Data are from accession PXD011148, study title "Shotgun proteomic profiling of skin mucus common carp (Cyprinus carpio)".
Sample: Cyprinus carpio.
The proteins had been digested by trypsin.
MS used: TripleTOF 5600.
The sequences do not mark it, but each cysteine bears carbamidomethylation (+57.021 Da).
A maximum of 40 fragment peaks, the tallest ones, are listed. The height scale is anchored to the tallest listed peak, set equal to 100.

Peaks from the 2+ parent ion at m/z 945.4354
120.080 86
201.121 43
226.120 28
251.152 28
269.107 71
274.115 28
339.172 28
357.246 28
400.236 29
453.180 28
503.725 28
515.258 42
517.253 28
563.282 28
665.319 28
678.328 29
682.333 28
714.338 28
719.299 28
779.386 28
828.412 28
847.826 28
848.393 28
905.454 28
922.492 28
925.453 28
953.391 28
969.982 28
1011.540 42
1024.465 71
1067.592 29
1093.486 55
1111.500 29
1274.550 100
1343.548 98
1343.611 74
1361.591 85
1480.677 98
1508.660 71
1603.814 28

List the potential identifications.
RGSVDYTSSASYSFISY
Match confidence: 0.90
Other contenders: RGSVDYSTSASYSFISY (confidence 0.10)

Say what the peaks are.
b4 (400.236); b5 (515.258); b6 (678.328); b10 (1024.465); b11 (1111.500); b12 (1274.550); b13 (1361.591); b14 (1508.660); b8-H2O (848.393); b10-H2O++ (503.725); b11-H2O (1093.486); b13-H2O (1343.611); F immonium (120.080)

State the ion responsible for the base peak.
The ion b12 accounts for m/z 1274.550: the first 12 residues (RGSVDYTSSASY), charge 1+.

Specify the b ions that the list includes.
b4, b5, b6, b10, b11, b12, b13 and b14.

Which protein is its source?
Desmoplakin a (dspa, A0A8C1SCN8), residues 2470 to 2486; the same sequence is also encoded elsewhere (other genes: 6).

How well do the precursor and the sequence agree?
The calculated value is m/z 945.4312, and the resulting error is +4.4 ppm.